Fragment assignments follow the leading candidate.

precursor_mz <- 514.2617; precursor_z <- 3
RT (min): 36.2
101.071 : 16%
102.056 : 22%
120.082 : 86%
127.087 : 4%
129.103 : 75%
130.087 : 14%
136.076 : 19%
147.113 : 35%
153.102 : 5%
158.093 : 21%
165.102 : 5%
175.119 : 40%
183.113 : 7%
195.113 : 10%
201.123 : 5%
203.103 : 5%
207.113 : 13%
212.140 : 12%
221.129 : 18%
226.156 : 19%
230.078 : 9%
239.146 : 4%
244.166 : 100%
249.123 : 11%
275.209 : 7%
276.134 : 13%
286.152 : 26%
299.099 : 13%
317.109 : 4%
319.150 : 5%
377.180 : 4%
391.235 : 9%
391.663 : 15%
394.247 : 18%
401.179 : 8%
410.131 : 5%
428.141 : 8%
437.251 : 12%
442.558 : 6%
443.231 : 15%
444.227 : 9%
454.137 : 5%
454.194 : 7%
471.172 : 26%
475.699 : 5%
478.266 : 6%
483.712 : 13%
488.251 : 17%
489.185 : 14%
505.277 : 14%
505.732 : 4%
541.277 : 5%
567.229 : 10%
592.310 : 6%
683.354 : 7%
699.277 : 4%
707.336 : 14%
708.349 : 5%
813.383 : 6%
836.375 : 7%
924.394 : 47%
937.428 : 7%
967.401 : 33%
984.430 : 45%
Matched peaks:
mz,ion
147.113,y1 +K
244.166,y2 +P
391.235,y3 +F
478.266,y4 +S
592.310,y5 +N
707.336,y6 +D
836.375,y7 +E
937.428,y8 +T
505.277,b4
129.103,y1-18
130.087,y1-17
226.156,y2-18
212.140,b2-18
488.251,b4-17
299.099,internal-DNS-18
317.109,internal-DNS
377.180,internal-TFQ
101.071,immonium Q
102.056,immonium E
120.082,immonium F
Peptide matches:
1. KTFQVTEDNSFPK - 0.99
Modifications: none
Chemical formula: C69H105N17O23
Theoretical neutral mass: 1539.7569 Da
Mass error: +4.1 ppm
Share of listed intensity explained: 46%
Bonds covered: 9 of 12
Protein: Leucine--tRNA ligase (leuS, A0AAE6M7K1)
Neutral mass: 1539.763 Da

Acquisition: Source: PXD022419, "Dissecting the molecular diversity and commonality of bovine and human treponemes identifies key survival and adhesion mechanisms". Recorded for this sample: material: cell pellet. Proteins were digested with trypsin. MS/MS acquired on Q Exactive.